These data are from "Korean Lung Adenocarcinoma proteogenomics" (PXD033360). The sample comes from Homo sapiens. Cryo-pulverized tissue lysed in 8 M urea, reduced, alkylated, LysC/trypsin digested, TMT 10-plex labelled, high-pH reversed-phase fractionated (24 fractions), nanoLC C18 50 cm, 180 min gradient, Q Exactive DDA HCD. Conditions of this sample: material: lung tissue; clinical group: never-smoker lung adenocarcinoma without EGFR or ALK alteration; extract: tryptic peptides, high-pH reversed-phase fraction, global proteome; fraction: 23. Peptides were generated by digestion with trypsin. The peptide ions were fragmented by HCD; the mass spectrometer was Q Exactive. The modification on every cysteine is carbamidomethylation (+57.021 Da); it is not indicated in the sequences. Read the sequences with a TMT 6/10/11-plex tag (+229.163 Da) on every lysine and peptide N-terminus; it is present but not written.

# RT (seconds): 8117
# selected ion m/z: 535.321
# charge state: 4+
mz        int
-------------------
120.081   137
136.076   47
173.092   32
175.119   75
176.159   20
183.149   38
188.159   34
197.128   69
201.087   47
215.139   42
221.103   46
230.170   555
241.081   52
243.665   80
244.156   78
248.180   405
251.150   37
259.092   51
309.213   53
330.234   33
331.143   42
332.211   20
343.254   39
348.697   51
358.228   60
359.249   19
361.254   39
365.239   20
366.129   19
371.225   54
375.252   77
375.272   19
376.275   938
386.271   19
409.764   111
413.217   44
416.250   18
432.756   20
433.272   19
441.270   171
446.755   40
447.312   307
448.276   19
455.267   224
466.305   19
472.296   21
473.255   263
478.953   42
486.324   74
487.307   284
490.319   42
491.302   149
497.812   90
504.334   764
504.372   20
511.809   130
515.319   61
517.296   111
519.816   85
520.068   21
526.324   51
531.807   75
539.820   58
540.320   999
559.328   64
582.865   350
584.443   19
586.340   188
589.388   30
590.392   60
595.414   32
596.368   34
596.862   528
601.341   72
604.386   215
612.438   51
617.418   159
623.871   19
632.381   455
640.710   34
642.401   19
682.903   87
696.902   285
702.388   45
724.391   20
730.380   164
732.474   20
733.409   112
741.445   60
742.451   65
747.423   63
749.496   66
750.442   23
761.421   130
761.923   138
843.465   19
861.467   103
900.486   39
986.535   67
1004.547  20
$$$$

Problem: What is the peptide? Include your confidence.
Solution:
* RILHCLGLAEEIQK - 99%

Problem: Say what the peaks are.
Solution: {"internal AE-CO": 173.09, "internal AE": 201.09, "whole tag": 230.17, "internal EE-H2O": 241.08, "y2-NH3^2+": 244.16, "internal LH": 251.15, "internal EE": 259.09, "y3^2+": 309.21, "internal CLG": 331.14, "y1-NH3": 359.25, "b4^2+": 375.25, "y1": 376.28, "b1": 386.27, "b5-NH3^2+": 446.76, "b5^2+": 455.27, "y2-H2O": 486.32, "y2-NH3": 487.31, "y2": 504.33, "b6^2+": 511.81, "b7-NH3^2+": 531.81, "b7^2+": 540.32, "a3": 584.44, "b3-NH3": 595.41, "b8^2+": 596.86, "b3": 612.44, "y3": 617.42, "b9-NH3^2+": 623.87, "b9^2+": 632.38, "b10^2+": 696.90, "b4-NH3": 732.47, "b4": 749.50, "b11^2+": 761.42, "b11^2+ iso1": 761.92}

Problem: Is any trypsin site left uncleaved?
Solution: 1, C-terminal to R1.

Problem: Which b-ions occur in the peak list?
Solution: b1, b3, b4, b5, b6, b7, b8, b9, b10 and b11.

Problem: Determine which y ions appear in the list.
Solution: y1, y2 and y3.